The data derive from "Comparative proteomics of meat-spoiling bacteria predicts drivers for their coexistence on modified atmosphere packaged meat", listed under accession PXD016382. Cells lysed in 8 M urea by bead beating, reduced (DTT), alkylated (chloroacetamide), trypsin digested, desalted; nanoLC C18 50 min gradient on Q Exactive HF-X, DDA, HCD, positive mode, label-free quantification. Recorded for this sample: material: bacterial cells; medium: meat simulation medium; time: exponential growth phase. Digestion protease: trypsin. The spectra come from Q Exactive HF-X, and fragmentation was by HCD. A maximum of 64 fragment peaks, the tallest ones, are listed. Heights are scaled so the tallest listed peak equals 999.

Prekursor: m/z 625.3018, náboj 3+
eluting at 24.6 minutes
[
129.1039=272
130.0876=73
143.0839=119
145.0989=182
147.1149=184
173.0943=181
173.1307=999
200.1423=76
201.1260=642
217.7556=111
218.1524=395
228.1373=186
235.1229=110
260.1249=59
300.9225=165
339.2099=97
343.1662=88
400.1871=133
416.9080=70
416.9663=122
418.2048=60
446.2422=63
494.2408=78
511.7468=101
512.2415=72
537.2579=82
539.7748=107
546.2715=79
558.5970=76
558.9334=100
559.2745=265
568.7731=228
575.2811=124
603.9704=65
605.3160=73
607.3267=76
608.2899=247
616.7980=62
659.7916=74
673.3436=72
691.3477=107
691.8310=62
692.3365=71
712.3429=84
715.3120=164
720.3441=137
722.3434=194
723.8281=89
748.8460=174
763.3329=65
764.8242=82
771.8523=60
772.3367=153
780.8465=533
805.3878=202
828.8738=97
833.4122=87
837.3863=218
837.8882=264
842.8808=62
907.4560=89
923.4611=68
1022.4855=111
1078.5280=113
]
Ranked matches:
1. SLINQDDKTM[Oxidation]HENANK (0.98)
Modifications: oxidation on M10
Elemental formula: C75H124N24O30S
Calculated mass: 1872.8636 Da
Cleavages seen: 9 of 15
Precursor neutral mass: 1872.884 Da
Labelled peaks: 147.1149 (y1 +K), 446.2422 (y4 +NAN), 575.2811 (y5 +E), 712.3429 (y6 +H), 659.7916 (y11²⁺), 723.8281 (y12²⁺ +Q), 780.8465 (y13²⁺ +N), 837.3863 (y14²⁺ +I), 558.5970 (y14³⁺), 201.1260 (b2 +SL), 771.8523 (b13²⁺), 129.1039 (y1-H2O), 130.0876 (y1-NH3), 715.3120 (y12-NH3²⁺), 748.8460 (y13-CH4SO²⁺), 772.3367 (y13-NH3²⁺), 805.3878 (y14-CH4SO²⁺), 828.8738 (y14-NH3²⁺), 763.3329 (b13-NH3²⁺), 173.1307 (a2), 603.9704 (precursor-CH4SO³⁺), 558.9334 (y14³⁺ 13C), 837.8882 (y14²⁺ 13C)